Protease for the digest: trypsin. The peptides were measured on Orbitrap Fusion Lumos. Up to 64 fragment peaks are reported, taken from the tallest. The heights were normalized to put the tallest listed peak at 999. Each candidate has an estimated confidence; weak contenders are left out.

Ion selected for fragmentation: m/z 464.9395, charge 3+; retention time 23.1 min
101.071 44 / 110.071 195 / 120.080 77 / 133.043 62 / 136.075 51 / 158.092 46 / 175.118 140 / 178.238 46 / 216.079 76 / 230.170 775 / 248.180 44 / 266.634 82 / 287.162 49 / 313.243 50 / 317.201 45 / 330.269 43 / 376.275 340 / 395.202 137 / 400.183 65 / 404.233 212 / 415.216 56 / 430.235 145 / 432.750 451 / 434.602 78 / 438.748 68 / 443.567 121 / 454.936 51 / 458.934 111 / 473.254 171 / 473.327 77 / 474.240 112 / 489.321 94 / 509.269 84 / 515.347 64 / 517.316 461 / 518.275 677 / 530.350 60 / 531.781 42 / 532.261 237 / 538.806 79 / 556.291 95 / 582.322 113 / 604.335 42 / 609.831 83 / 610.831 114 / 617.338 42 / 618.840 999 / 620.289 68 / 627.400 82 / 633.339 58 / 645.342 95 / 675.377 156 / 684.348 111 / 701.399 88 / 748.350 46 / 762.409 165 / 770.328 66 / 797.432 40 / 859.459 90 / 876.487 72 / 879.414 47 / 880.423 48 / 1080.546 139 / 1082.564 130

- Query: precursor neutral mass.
  (m/z − 1.00728) × 3 = 1391.797 Da.

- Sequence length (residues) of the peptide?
  Peptide length = 8 residues.

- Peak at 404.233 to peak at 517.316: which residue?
  The spacing of 113.083 matches leucine or isoleucine (L/I), whose residue mass is 113.084.

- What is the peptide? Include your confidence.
  [TMT6plex]-SSLPSC[Carbamidomethyl]RK[TMT6plex]
Chance of being right: 98%
Lower-ranked matches: none found

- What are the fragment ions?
  230.170 = tag ion | 517.316 = b3 | 376.275 = y1 | 404.233 = b2 | 762.409 = y4-NH3 | 675.377 = y3-NH3 | 430.235 = y5-NH3++ | 458.934 = precursor-H2O+++ | 489.321 = a3 | 859.459 = y5-NH3 | 701.399 = b5 | 509.269 = b7++ | 538.806 = y7++ | 876.487 = y5 | 438.748 = y5++ | 515.347 = y2-NH3 | 133.043 = imm(C(cam)) | 317.201 = b1

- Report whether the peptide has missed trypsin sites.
  1; cleavage was missed after R7.

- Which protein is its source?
  medium-chain acyl-CoA ligase (ACSM1, A0ABI7Z394), residues 246 to 253.